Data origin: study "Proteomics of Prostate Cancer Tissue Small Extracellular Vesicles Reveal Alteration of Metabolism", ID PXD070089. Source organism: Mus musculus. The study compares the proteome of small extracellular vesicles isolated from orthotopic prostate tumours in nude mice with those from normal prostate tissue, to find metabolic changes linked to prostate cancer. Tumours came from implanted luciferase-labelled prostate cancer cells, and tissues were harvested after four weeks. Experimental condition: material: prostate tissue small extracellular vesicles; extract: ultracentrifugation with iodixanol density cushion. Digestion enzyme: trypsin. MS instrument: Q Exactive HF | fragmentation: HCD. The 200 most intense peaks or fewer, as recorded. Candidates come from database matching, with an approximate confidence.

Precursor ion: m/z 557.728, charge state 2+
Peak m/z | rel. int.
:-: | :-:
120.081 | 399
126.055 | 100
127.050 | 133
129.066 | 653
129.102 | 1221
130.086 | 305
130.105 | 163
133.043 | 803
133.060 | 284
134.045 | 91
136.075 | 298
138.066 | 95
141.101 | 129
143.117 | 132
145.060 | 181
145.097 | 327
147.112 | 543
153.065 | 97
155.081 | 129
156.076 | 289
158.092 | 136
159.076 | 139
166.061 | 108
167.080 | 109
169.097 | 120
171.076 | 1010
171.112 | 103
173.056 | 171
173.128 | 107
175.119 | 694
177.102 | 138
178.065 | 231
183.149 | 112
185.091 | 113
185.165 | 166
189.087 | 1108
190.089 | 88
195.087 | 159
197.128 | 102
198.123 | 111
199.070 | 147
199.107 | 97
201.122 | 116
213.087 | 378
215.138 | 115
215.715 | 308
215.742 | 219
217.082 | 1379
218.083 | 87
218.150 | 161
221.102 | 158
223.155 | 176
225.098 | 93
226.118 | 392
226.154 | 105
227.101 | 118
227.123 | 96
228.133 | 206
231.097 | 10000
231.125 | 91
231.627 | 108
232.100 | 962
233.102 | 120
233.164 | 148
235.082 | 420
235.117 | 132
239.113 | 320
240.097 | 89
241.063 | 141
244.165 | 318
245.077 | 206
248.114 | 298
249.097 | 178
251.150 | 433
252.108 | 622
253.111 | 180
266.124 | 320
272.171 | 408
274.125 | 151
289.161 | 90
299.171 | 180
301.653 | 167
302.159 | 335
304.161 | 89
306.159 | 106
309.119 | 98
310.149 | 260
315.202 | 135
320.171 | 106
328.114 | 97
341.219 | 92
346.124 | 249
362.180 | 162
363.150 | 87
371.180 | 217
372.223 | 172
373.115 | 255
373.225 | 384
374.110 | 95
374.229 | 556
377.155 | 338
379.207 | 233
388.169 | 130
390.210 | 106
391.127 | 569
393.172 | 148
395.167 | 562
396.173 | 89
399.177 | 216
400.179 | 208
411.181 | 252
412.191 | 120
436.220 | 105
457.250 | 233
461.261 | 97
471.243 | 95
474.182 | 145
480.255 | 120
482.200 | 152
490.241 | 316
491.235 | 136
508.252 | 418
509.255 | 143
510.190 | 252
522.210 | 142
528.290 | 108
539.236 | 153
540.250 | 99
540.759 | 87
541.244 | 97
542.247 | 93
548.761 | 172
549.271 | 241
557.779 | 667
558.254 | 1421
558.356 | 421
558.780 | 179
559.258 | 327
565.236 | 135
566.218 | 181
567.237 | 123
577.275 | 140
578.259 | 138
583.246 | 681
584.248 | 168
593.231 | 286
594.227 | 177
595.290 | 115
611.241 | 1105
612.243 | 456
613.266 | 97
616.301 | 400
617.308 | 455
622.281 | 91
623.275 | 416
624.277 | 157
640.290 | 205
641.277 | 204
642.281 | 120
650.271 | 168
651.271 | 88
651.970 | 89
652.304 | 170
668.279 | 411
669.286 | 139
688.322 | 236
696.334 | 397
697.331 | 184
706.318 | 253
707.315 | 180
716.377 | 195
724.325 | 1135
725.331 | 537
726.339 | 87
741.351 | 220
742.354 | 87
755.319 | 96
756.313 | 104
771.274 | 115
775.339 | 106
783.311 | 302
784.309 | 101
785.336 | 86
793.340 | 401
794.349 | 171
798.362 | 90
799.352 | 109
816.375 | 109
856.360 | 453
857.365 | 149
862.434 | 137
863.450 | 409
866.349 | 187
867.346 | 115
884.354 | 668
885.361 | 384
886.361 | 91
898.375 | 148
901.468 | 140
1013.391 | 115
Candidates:
1. TDEQHLC(+57.02)PD - 0.99
Elemental formula: C44H67N13O19S
Monoisotopic mass: 1113.4397 Da
Protein's organism: Mus musculus
Neutral mass: 1113.441 Da
Peptide ends: one end was not made by the enzyme
Order not shown by the fragments: P8-D9
Fragment matches: y2 = 231.10 | y3 = 391.13 | y7 = 898.38 | y8 = 1013.39 | b2 = 217.08 | b3 = 346.12 | b4 = 474.18 | b5 = 611.24 | b6 = 724.33 | b7 = 884.35 | y2-H2O = 213.09 | y3-H2O = 373.12 | b2-H2O = 199.07 | b3-H2O = 328.11 | b5-H2O = 593.23 | b6-H2O = 706.32 | b7-H2O = 866.35 | b8-H2O^2+ = 482.20 | a2 = 189.09 | a5 = 583.25 | a6 = 696.33 | a7 = 856.36 | internal HL-CO = 223.16 | internal DE = 245.08 | internal HL = 251.15 | internal QH = 266.12 | internal EQH-H2O = 377.16 | internal QHL = 379.21 | internal EQH = 395.17 | internal HLC(+57.02) = 411.18 | internal EQHL = 508.25 | internal DEQH = 510.19 | internal QHLC(+57.02) = 539.24 | Imm-C(cam) = 133.04 | Imm-C(cam) isotope = 134.05 | a2 isotope = 190.09 | b2 isotope = 218.08 | y2 isotope = 232.10 | y2 2nd isotope = 233.10 | internal EQH isotope = 396.17 | internal EQHL isotope = 509.26 | a5 isotope = 584.25 | b5 isotope = 612.24 | a6 isotope = 697.33 | b6-H2O isotope = 707.32 | b6 isotope = 725.33 | b6 2nd isotope = 726.34 | a7 isotope = 857.37 | b7-H2O isotope = 867.35 | b7 isotope = 885.36 | b7 2nd isotope = 886.36